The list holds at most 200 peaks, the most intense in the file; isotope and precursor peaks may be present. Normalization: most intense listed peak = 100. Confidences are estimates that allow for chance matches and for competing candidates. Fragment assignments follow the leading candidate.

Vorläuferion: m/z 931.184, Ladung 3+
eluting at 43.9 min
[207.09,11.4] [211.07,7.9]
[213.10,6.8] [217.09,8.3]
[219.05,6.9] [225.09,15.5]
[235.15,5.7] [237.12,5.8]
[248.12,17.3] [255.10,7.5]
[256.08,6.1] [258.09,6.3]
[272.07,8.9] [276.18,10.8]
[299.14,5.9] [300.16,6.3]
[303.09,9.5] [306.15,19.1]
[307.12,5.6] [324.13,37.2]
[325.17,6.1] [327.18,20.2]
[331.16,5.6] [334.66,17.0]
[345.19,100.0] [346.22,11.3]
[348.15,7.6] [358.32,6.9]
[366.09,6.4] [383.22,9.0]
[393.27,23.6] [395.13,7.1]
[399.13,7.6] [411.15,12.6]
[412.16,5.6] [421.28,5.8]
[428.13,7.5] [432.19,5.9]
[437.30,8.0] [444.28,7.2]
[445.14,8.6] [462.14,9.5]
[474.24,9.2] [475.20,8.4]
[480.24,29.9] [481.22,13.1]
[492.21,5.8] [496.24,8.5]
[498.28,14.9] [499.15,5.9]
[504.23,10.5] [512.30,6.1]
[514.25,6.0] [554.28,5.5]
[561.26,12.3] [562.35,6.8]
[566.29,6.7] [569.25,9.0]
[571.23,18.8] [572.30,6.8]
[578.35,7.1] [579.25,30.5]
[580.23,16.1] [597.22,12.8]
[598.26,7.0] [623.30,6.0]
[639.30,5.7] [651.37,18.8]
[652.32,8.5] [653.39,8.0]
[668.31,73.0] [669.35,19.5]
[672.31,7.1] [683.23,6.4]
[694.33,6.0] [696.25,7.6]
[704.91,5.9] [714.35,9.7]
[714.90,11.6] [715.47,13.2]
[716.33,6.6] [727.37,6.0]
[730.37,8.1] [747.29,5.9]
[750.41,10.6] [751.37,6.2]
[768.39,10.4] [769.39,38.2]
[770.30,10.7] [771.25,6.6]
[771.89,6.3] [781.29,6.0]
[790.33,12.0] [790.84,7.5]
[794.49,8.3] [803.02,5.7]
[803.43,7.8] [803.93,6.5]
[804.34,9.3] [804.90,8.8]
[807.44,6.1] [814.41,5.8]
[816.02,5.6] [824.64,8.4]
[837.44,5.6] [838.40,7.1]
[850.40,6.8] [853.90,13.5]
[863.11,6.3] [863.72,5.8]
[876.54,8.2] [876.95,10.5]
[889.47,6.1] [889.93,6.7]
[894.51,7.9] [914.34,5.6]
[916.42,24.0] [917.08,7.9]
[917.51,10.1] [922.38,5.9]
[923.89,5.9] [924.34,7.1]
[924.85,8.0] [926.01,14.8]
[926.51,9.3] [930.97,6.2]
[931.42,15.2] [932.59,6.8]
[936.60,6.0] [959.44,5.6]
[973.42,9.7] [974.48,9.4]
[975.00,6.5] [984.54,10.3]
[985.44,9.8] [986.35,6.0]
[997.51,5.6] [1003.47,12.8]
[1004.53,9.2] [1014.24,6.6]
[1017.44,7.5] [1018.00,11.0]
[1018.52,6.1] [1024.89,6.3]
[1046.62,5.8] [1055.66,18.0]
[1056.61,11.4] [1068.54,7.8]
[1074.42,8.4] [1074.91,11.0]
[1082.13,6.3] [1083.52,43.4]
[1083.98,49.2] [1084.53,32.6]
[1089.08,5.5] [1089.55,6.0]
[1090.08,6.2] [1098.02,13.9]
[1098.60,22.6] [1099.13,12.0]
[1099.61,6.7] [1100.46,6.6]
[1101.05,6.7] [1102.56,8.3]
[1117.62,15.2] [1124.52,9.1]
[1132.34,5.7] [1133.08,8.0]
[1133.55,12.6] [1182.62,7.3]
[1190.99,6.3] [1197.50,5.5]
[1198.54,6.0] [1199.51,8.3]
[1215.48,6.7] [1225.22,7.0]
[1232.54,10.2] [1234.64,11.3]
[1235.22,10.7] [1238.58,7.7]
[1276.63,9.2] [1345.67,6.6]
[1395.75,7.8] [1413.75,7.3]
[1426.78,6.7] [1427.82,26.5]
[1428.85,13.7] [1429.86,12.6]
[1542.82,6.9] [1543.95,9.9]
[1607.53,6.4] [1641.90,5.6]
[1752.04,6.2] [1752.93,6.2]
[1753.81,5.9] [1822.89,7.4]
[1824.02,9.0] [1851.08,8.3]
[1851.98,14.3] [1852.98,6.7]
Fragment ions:
345.19: y3
324.13: b3
579.25: b6-H2O
480.24: b5-H2O
1427.82: y12
1098.60: y19^2
327.18: y3-H2O
306.15: b3-H2O
248.12: y2
498.28: b5
1428.85: y12 iso1
481.22: b5-H2O iso1
597.22: b6
411.15: b4
561.26: b11^2
714.90: y12^2
1234.64: y22^2
383.22: a4
1102.56: y9
444.28: y4
1542.82: y13
771.89: y13^2
807.44: b8
936.60: y16^2
694.33: b7
499.15: b5 iso1
Assignment: SVHSSVPLLNSKDPIDRIIEFVPTK (confidence 90%)
Molecular formula: C126H207N33O38; Explained intensity: 22%; Protein match: Acetyl-CoA carboxylase 1 (ACACA, Q13085); Residues: 1905-1929; Species: Homo sapiens; Observed mass: 2790.530 Da

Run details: Sampled organism(s): Homo sapiens. Experimental condition: strain: HEK293A; material: cells; genotype: co-transfected NTD-RRP1B and CTD-PP1g split TurboID; treatment: biotin labeling; time: 4 h biotin labeling; extract: streptavidin affinity purification, on-bead digestion. Protease for the digest: trypsin. Measured on LTQ Orbitrap (HCD). Fragment m/z values are accurate only to about 0.5.